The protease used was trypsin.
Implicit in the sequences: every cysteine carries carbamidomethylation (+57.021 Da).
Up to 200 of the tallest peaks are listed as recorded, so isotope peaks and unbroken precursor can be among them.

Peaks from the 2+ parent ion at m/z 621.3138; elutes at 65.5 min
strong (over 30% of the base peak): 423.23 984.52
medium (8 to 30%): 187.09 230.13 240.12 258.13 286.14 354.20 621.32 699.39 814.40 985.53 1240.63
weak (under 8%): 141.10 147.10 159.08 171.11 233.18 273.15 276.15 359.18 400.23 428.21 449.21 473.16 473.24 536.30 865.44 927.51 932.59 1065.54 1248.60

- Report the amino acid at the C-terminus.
  Lysine, K.

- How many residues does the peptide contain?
  10 amino acid residues.

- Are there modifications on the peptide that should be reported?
  No, none to report.

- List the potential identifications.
  AWGLDYLFEK (confident, 99%)

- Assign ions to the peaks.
  m/z 276.15: y2
m/z 423.23: y3
m/z 536.30: y4
m/z 699.39: y5
m/z 814.40: y6
m/z 927.51: y7
m/z 984.52: y8
m/z 258.13: b2
m/z 240.12: b2-H2O
m/z 230.13: a2
m/z 621.32: precursor++
m/z 286.14: int GLD
m/z 449.21: int GLDY
m/z 985.53: y8 M+1

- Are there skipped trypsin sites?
  Missed cleavages: none.

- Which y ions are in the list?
  y2, y3, y4, y5, y6, y7 and y8.

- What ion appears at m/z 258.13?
  The ion at m/z 258.13 is b2, corresponding to the first 2 residues (AW), charge 1+.

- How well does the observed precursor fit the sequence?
  The mass error is +0.2 ppm, as the calculated m/z is 621.3137.